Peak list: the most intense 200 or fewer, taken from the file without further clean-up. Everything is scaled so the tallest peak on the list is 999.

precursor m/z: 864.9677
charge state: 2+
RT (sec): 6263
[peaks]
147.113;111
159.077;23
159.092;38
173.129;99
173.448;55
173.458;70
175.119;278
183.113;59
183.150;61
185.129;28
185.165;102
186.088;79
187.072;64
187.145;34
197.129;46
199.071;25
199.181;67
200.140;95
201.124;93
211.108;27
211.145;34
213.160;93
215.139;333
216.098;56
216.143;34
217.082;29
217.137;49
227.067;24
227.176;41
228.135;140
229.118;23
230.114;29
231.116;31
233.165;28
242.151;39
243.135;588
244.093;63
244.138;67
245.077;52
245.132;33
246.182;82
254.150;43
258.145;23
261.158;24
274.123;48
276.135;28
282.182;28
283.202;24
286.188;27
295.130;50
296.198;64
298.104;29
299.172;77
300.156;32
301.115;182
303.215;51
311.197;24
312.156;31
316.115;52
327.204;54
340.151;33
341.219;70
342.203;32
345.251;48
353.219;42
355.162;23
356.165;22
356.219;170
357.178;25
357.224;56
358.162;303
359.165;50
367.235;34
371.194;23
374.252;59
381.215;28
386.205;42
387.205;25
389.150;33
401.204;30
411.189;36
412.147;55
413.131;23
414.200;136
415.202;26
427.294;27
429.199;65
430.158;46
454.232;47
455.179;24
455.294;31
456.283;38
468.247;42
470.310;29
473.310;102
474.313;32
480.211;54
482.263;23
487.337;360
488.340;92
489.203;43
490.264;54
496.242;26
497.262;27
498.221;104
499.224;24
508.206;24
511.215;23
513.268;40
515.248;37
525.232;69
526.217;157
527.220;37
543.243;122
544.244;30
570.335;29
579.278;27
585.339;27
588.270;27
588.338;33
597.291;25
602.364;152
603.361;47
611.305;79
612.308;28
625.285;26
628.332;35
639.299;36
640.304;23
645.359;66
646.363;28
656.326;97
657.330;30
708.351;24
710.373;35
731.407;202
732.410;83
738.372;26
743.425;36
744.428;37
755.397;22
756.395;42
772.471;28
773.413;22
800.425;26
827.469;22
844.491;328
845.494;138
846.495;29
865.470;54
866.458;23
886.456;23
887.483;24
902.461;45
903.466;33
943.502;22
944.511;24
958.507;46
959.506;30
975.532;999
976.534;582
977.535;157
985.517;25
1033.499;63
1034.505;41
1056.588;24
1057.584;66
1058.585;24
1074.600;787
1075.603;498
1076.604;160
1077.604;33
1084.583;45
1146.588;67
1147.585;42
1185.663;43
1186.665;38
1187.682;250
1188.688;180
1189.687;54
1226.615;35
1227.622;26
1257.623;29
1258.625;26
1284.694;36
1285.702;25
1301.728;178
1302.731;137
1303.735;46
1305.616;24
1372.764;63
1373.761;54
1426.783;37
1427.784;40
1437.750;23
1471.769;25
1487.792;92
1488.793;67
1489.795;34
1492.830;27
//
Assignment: LELVQLMEQGDQVVK (0.99)
Elemental formula: C75H129N19O25S
Calculated monoisotopic mass: 1727.9128 Da
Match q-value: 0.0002
Protein match: Autotransporter domain-containing protein (CJ209_06830, A0A2N6THV4)
Peak annotations:
y1	147.113
a2	215.139
a2 isotope	216.143
b2	243.135
b2 isotope	244.138
y2	246.182
y3	345.251
b3	356.219
b3 isotope	357.224
y4-NH3	456.283
y4	473.310
y4 isotope	474.313
y5	588.338
y6-NH3	628.332
y6	645.359
y6 isotope	646.363
y7-NH3	756.395
y7	773.413
b7	827.469
y8	902.461
y8 isotope	903.466
y9	1033.499
y9 isotope	1034.505
b9	1084.583
y10	1146.588
y10 isotope	1147.585
y11-NH3	1257.623
y11-NH3 isotope	1258.625
Probable co-eluting peptide: LEDANLVMIEDLAKR [z=2] - y1 175.119, y2 303.215, b3 358.162, y3 374.252, b4 429.199, y4 487.337, b5 543.243, y5 602.364, b6 656.326, y6 731.407, b7 755.397, y7 844.491, y8 975.532, y9 1074.600, y10 1187.682, y11 1301.728, y12 1372.764, y13 1487.792

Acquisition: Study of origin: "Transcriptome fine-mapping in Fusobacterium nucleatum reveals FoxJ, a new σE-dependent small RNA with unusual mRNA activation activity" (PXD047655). In terms of species, the sample is from Fusobacterium nucleatum subsp. nucleatum ATCC 23726. Sample conditions: strain: ATCC 23726; material: cells; genome: NZ_CP028109.1. The protease here was trypsin. Instrument: Orbitrap Fusion (fragmentation by HCD).